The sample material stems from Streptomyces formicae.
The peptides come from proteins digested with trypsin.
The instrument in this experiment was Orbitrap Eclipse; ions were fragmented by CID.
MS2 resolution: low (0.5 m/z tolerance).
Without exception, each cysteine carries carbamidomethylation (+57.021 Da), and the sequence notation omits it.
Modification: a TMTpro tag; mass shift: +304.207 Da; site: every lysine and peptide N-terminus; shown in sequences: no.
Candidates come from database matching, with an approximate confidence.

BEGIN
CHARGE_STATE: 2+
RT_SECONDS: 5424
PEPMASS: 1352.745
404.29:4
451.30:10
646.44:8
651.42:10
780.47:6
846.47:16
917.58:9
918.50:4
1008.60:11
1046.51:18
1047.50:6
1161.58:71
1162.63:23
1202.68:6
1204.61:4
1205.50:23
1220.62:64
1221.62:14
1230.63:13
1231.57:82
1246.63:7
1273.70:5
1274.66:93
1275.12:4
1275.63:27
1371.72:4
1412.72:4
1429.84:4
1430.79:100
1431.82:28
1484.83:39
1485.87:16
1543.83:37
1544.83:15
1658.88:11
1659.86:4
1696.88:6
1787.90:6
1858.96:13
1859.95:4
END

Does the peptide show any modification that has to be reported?
No, there is none to report.

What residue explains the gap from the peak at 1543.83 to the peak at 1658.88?
A residue mass of 115.03, that of aspartate (D), matches the observed gap of 115.05.

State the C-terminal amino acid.
Lysine, K.

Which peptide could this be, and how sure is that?
VLEAEAEDLPLPDEVETVK [confident]

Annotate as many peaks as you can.
b1 (404.29), y1 (451.30), b3 (646.44), y3 (651.42), y4 (780.47), b5 (846.47), b6 (917.58), b6 isotope (918.50), y6 (1008.60), b7 (1046.51), b7 isotope (1047.50), b8 (1161.58), b8 isotope (1162.63), y8-H2O (1202.68), y8 (1220.62), y8 isotope (1221.62), a9 (1246.63), b9 (1274.66), b10 (1371.72), y10-H2O (1412.72), y10 (1430.79), y10 isotope (1431.82), b11 (1484.83), b11 isotope (1485.87), y11 (1543.83), y11 isotope (1544.83), y12 (1658.88), y12 isotope (1659.86), b13 (1696.88), y13 (1787.90), y14 (1858.96), y14 isotope (1859.95)

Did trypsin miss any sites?
Missed cleavages: none.